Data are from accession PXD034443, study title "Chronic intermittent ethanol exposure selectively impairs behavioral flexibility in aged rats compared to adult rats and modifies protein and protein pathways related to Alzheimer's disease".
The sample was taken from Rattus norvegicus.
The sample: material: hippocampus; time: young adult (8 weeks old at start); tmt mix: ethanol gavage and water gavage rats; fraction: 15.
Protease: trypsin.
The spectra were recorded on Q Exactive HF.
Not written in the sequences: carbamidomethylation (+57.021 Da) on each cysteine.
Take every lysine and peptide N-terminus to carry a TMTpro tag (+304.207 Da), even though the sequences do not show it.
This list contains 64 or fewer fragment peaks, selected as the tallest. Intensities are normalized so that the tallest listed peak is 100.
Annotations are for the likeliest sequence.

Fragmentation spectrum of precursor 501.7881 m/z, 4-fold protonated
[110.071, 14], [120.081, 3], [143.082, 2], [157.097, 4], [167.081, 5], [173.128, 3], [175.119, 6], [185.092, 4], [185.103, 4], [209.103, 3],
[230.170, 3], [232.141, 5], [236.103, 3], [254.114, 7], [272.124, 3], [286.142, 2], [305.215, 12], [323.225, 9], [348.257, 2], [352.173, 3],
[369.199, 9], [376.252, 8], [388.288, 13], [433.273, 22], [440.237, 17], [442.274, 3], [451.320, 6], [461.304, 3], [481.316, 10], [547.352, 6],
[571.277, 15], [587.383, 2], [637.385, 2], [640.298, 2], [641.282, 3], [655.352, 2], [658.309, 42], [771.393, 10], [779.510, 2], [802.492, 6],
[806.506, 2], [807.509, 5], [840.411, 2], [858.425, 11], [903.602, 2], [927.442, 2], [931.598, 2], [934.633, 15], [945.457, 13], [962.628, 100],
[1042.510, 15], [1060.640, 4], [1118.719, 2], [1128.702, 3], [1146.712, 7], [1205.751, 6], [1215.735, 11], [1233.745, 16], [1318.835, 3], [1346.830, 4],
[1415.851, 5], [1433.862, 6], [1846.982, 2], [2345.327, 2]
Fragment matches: 110.071 imm(H); 157.097 internal PS-CO; 167.081 internal PS-H2O; 175.119 y1; 185.092 internal PS; 185.103 y3++; 209.103 internal AH; 232.141 y2; 254.114 internal PSS-H2O; 272.124 internal PSS; 286.142 y5++; 305.215 intact tag; 348.257 a1; 352.173 y3-NH3; 369.199 y3; 376.252 b1; 433.273 b2; 440.237 y4; 571.277 y5; 587.383 internal GPK; 640.298 y6-H2O; 641.282 y6-NH3; 658.309 y6; 771.393 y7; 840.411 y8-H2O; 858.425 y8; 927.442 y9-H2O; 934.633 a4; 945.457 y9; 962.628 b4; 1042.510 y10; 1118.719 a6; 1128.702 b6-H2O; 1146.712 b6; 1205.751 a7; 1215.735 b7-H2O; 1233.745 b7; 1318.835 a8; 1346.830 b8; 1415.851 b9-H2O; 1433.862 b9
Proposed peptide: AGPKPSSLSMAHGR 99%
Modified residues: only the fixed ones; Elemental formula: C74[13C]14H148N22[15N]4O24S; Share of listed intensity explained: 82%; Backbone bonds with an ion: 12 of 13; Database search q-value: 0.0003; Protein match: Protein bassoon (Bsn, O88778); Residues: 3475-3488; Species: Rattus norvegicus; Observed mass: 2003.123 Da; Order not fixed by the main ion series: P3-K4